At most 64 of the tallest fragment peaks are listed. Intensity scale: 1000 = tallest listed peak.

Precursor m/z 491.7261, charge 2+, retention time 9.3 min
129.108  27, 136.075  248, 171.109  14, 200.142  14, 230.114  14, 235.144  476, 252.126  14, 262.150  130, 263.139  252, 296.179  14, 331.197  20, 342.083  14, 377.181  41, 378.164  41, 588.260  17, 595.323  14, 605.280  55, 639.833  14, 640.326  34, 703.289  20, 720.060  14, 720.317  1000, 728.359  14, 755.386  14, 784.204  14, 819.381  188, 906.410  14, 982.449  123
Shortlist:
* YVDDLDSR - almost certain
Calculated mass: 981.4403 Da | Backbone bonds with an ion: 5 of 7 | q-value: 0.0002 | Neutral mass: 981.438 Da | Order not shown by the fragments: D4-L5, S7-R8
Annotation:
| m/z | ion |
|---|---|
| 262.150 | y2 +SR |
| 377.181 | y3 +D |
| 605.280 | y5 +DL |
| 720.317 | y6 +D |
| 819.381 | y7 +V |
| 263.139 | b2 +YV |
| 378.164 | b3 +D |
| 588.260 | b5-H2O |
| 703.289 | b6-H2O |
| 235.144 | a2 |
| 982.449 | parent |
| 136.075 | immonium Y |

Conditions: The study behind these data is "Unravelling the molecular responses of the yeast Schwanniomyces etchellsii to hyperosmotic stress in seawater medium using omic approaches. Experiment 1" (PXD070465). Recorded for this sample: organism: Schwanniomyces etchellsii; strain: CECT 11406; material: yeast cells. The peptides result from digestion with trypsin. MS used: TripleTOF 6600+.